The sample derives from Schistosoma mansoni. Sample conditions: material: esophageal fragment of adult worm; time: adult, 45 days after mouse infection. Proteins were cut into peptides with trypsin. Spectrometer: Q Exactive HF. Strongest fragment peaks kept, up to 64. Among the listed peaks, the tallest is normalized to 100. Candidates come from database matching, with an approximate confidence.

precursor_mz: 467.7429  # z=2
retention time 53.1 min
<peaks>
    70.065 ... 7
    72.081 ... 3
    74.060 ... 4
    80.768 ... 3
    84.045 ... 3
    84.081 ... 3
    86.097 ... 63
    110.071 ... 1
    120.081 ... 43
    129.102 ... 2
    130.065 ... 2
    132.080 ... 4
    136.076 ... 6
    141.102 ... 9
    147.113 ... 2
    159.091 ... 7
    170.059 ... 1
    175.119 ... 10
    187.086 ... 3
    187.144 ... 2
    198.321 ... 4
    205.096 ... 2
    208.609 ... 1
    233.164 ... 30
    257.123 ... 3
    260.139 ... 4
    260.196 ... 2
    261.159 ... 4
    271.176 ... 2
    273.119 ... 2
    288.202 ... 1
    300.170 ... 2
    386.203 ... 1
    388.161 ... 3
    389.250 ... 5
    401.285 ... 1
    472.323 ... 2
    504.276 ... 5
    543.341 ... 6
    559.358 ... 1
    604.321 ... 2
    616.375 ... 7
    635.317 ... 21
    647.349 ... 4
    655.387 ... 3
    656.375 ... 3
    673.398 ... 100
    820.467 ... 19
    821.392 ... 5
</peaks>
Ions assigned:
- Imm-T, 74.060
- Imm-L/I, 86.097
- Imm-W, 159.091
- y1, 175.119
- y2-NH3, 271.176
- y2, 288.202
- b2, 300.170
- y3, 389.250
- y4, 504.276
- y5, 635.317
- y6, 821.392
Top candidate: LWMDTIR
Reliability: 0.99
Next best: -
PTMs: none; Precursor error: -3.2 ppm; Bonds covered: 6 of 6; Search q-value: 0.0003; Neutral mass: 933.471 Da; Order taken from the database: none
Probable co-eluting peptide: LFGGSALLR (2+), giving b2 261.159, y3 401.285, y4 472.323, y5 559.358, y6 616.375, y7 673.398, y8 820.467